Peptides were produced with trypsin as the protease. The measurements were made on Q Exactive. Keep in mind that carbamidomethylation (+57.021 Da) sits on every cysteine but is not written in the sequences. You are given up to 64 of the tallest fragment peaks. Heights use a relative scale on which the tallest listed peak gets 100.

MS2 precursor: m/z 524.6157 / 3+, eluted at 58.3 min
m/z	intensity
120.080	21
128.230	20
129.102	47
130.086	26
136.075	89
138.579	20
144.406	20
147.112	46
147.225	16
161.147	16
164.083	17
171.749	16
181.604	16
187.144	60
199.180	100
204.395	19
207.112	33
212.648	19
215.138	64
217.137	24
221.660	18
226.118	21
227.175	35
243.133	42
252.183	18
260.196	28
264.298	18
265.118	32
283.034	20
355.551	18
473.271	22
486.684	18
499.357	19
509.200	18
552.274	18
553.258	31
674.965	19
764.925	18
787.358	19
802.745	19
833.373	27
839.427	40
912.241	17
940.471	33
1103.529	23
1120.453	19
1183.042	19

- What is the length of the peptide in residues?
  Number of residues: 13.

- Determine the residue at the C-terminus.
  That is lysine (K).

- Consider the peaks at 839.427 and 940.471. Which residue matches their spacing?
  The gap amounts to 101.044; the matching residue is threonine (T) at residue mass 101.048.

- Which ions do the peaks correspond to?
  - 199.180: a2
- 136.075: imm Y
- 129.102: y1-H2O
- 147.112: y1
- 839.427: y7
- 227.175: b2
- 940.471: y8
- 553.258: y4
- 130.086: y1-NH3
- 1103.529: y9
- 552.274: y9++

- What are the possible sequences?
  1. LLLEYTGTKYENK [confident, 99%]

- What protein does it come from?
  glutathione transferase (GSTM3, A0A671TME4), residues 19 to 31.

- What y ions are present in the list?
  y1, y4, y7, y8 and y9.

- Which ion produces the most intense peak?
  Peak at m/z 199.180, assigned a2: the first 2 residues (LL), charge 1+, minus CO.

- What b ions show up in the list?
  b2.